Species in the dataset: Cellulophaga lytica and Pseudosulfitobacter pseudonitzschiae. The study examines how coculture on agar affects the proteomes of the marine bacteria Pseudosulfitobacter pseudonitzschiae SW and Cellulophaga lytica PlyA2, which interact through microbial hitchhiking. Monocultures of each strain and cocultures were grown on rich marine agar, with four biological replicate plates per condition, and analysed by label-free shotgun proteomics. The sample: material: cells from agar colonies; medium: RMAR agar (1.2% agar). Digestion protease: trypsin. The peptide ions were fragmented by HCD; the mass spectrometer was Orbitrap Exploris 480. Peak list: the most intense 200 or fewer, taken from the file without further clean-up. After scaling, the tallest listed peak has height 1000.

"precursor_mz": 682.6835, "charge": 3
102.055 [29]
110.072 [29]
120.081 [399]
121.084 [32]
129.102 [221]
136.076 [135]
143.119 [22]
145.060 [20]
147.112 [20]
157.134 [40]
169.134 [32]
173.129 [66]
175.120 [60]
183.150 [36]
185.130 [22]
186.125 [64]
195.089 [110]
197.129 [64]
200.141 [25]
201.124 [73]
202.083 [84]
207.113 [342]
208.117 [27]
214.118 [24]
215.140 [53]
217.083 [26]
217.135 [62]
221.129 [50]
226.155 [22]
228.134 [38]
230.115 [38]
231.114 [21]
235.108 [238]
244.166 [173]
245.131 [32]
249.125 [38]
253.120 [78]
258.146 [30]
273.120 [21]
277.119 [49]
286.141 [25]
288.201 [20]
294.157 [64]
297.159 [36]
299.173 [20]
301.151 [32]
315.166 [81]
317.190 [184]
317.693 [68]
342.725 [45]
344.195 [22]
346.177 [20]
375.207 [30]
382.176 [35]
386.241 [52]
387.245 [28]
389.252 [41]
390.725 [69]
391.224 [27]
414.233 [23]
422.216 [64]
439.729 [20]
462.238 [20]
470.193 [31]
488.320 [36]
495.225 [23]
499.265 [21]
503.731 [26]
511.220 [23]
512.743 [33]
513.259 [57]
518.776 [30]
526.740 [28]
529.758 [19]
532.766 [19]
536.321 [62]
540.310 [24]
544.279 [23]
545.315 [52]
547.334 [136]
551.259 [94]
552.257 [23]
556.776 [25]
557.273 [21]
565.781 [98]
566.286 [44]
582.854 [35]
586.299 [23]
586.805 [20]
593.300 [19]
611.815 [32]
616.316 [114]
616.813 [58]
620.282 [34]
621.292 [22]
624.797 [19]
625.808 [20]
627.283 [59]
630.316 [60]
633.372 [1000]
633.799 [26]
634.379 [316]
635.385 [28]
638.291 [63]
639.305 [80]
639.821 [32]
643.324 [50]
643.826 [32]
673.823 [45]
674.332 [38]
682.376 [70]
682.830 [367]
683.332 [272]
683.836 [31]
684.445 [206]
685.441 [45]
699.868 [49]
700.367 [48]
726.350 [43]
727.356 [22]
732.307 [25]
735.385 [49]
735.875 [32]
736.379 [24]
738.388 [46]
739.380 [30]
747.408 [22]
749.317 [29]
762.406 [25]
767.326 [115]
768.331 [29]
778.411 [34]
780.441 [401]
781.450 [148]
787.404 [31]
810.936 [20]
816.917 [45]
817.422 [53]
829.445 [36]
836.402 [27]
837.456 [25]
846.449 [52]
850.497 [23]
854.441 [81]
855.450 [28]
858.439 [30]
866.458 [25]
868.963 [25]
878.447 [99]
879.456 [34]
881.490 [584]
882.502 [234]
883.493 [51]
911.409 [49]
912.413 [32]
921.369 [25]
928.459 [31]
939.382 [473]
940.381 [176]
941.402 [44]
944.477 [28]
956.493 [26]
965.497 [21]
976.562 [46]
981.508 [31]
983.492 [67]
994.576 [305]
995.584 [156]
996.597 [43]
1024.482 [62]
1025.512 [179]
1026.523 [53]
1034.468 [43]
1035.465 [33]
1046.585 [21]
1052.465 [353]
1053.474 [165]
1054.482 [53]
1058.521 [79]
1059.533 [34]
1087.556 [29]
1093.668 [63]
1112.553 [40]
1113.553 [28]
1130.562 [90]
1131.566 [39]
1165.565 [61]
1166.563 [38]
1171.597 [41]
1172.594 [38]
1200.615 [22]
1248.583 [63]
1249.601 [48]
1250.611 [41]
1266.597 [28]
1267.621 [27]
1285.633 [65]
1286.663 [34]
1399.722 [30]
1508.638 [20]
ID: LSNVYAINLNDFHGIMPK
Confidence: high, 90%
Modified residues: none
Formula: C93H144N24O26S
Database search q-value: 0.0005
From protein: Na(+)-translocating NADH-quinone reductase subunit A (nqrA, F0RB65)
Organism: Cellulophaga lytica
Observed mass: 2045.029 Da
Specificity: one end was not made by the enzyme
Order not shown by the fragments: L1-S2, F12-H13, G14-I15
Interpreted peaks: imm. F (120.081); y1-18 (129.102); y2 (244.166); imm. Y (136.076); b3 (315.166); y9 (1058.521); b2 (201.124); a2 (173.129); y11 (1285.633); y14(2+)+i (817.422); a4 (386.241); y5 (545.315); y11(2+) (643.324); y12(2+) (699.868); y13(2+) (735.385); y12(2+)+i (700.367); y14(2+) (816.917); y10 (1171.597); y10+i (1172.594); y7 (829.445); b3-18 (297.159); y9+i (1059.533); imm. F+i (121.084); y11(2+)+i (643.826); b8-17 (858.439); y3 (375.207); imm. H (110.072); y8 (944.477); a4+i (387.245); y11-18 (1267.621); y15(2+) (866.458); y10(2+) (586.299); b4 (414.233); y2-18 (226.155); y1 (147.112); y10(2+)+i (586.805); y9(2+) (529.758)